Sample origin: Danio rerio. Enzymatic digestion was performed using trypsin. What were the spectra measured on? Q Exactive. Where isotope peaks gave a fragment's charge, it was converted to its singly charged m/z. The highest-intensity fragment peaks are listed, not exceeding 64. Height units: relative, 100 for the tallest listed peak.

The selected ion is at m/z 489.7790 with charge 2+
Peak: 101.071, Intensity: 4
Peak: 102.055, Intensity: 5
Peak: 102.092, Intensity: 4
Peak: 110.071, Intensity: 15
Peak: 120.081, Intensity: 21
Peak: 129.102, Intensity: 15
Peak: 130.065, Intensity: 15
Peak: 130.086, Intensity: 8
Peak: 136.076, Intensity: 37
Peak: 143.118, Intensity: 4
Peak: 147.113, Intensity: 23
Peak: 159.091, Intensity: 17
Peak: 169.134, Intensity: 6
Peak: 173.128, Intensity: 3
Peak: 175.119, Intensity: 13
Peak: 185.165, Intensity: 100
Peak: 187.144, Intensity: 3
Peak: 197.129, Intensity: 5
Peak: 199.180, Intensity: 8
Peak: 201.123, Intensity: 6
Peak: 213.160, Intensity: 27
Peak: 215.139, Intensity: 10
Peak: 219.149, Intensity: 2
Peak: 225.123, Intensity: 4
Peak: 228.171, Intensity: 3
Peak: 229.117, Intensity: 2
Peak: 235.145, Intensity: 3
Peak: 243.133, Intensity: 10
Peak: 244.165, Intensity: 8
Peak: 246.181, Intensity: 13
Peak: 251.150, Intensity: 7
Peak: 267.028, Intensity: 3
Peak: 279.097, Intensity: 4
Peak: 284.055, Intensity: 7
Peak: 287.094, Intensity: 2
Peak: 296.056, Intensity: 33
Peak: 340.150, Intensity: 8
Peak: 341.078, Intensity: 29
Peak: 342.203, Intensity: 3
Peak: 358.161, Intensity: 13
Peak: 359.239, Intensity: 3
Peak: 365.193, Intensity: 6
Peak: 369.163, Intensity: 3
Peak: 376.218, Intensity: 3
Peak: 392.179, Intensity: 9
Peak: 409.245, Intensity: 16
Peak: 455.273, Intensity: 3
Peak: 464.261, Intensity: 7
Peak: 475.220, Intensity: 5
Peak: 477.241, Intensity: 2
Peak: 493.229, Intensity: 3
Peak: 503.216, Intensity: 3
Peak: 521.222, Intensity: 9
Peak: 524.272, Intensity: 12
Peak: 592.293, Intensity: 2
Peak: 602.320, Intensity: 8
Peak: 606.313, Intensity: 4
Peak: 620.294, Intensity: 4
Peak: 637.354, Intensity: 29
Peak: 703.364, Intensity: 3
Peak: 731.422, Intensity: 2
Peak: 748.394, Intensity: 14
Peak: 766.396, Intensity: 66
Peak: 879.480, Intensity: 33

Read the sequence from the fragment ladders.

Precursor m/z 489.7790, charge 2+, neutral mass 977.543 Da.

y series (read from the C-terminus; start 19.018, water plus a proton):
y1 147.113: +128.095 = K
y2 246.181: +99.068 = V
y3 409.245: +163.064 = Y
y4 524.272: +115.027 = D
y5 637.354: +113.082 = L/I
y6 766.396: +129.042 = E
y7 879.480: +113.084 = L/I
From the final y ion to the full peptide (MH+): 99.07 = V

b ladder, read from the N-terminal end, beginning with a proton (1.007):
b2 213.160: +212.153 = tentatively L/I + V, order unknown
b3 342.203: +129.043 = E

Calculated mass 977.543 Da; matched peptide VLELDYVK. The masses do not tell L from I, so that choice is not read from the ladders.

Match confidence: 99%
Annotated peaks:
147.113 → y1
246.181 → y2
409.245 → y3
524.272 → y4
637.354 → y5
766.396 → y6
879.480 → y7
213.160 → b2
342.203 → b3
129.102 → y1-H2O
130.086 → y1-NH3
228.171 → y2-H2O
748.394 → y6-H2O
185.165 → a2
201.123 → internal LD-CO
215.139 → internal LE-CO
225.123 → internal LE-H2O
229.117 → internal LD
243.133 → internal LE
279.097 → internal DY
340.150 → internal ELD-H2O
358.161 → internal ELD
392.179 → internal LDY
521.222 → internal ELDY
102.055 → E immonium
136.076 → Y immonium